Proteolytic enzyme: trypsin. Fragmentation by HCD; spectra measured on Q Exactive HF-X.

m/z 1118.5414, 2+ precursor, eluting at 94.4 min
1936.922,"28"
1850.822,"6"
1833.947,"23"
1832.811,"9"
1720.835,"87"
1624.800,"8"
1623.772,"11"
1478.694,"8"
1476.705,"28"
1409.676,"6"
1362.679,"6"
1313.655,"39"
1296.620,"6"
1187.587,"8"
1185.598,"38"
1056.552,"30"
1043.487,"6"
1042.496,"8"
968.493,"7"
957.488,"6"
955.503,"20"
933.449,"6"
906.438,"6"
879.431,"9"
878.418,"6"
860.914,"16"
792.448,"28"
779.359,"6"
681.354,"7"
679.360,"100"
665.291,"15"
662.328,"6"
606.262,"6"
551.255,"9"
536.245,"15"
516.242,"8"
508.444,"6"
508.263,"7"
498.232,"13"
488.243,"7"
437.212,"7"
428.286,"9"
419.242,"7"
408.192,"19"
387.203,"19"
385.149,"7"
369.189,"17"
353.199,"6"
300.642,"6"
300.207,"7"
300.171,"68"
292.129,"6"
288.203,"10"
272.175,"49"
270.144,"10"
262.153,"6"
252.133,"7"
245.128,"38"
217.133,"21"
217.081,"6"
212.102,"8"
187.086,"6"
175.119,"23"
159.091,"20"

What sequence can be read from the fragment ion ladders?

The precursor is at m/z 1118.5414, its charge is 2+, and its neutral mass is 2235.068 Da.

y series from the C-terminal end, starting value H2O + H+ (19.018):
y1 175.119: +156.101 = R
y2 288.203: +113.084 = L/I
y3 419.242: +131.039 = M
y5 679.360: +260.118 = a gap (could be L/I + M(+15.99), or P + Y, in either order)
y6 792.448: +113.088 = L/I
y7 955.503: +163.055 = Y
y8 1056.552: +101.049 = T
y9 1185.598: +129.046 = E
y10 1313.655: +128.057 = Q
y11 1476.705: +163.050 = Y
y12 1623.772: +147.067 = F
y13 1720.835: +97.063 = P
y15 1936.922: +216.087 = a gap (could be C + L/I, or D + T, or E + S, in either order)
From: last y ion; to: whole peptide (MH+); difference: 299.15 = a gap (could be L/I + W, in either order)

The b-ion series, read from the N-terminus, with a start of 1.007 (one proton):
b2 300.171: +299.164 = a gap (could be L/I + W, in either order)
b3 387.203: +87.032 = S
b4 516.242: +129.039 = E

Sequence with mass gaps: [299.164]SEPFYQETYL[260.118]MLR. Each L may be isoleucine.

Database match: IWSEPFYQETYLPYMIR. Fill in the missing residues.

Gap 299.164 -> IW (299.163)
Gap 260.118 -> PY (260.116)
Whole peptide: calculated 2235.071 Da, measured 2235.068.

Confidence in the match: confident, 99%
Ions assigned: 679.360 is y5, 1720.835 is y13, 300.171 is b2, 272.175 is a2, 1313.655 is y10, 245.128 is PF internal, 1185.598 is y9, 1056.552 is y8, 1476.705 is y11, 792.448 is y6, 1936.922 is y15, 175.119 is y1, 217.133 is PF-CO internal, 955.503 is y7, 159.091 is imm. W, 387.203 is b3, 408.192 is PFY internal, 369.189 is b3-H2O, 860.914 is y13²⁺, 665.291 is PFYQE internal, 498.232 is b4-H2O, 1623.772 is y12, 288.203 is y2, 516.242 is b4, 419.242 is y3, 662.328 is y5-NH3, 217.081 is SE internal, 292.129 is YQ internal, 1296.620 is y10-NH3